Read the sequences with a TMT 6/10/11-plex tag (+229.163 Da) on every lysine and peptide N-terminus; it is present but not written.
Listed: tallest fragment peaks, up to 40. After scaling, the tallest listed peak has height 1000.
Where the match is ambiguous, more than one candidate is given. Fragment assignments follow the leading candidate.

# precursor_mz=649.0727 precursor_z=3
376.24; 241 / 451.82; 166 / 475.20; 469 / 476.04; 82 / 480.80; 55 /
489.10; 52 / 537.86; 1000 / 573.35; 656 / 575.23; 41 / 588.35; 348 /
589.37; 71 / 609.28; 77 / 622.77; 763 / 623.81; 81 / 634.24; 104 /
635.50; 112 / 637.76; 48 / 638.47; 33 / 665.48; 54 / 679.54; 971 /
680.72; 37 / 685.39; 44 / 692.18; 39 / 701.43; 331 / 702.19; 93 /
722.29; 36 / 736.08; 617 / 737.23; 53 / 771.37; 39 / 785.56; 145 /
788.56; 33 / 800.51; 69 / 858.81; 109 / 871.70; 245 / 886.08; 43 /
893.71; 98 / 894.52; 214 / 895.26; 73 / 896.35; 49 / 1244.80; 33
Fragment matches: 537.86 [b5^2+], 679.54 [b8^2+], 622.77 [b7^2+], 573.35 [b6^2+], 736.08 [b9^2+], 475.20 [y2], 588.35 [y3], 701.43 [y4], 871.70 [y6], 376.24 [y1], 451.82 [b3^2+], 785.56 [b10^2+], 476.04 [y2 M+1], 589.37 [y3 M+1], 800.51 [y5], 1244.80 [b7]
First choice: KWEGDAVLIVK - 0.99
Mods: only the fixed ones | Monoisotopic mass: 1944.2017 Da | Error: -2.8 ppm | Source protein: DNA repair and recombination protein RAD54B (RAD54B, Q9Y620) | Location: 140-150

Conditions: The sample material stems from Homo sapiens. Experimental condition: material: nuclear lysate; extract: streptavidin enrichment of biotin-tagged chromatin proteins. Proteolysis: trypsin. Precursors were fragmented using CID; instrument: LTQ Orbitrap. The fragment scans are low resolution (about ±0.5 m/z).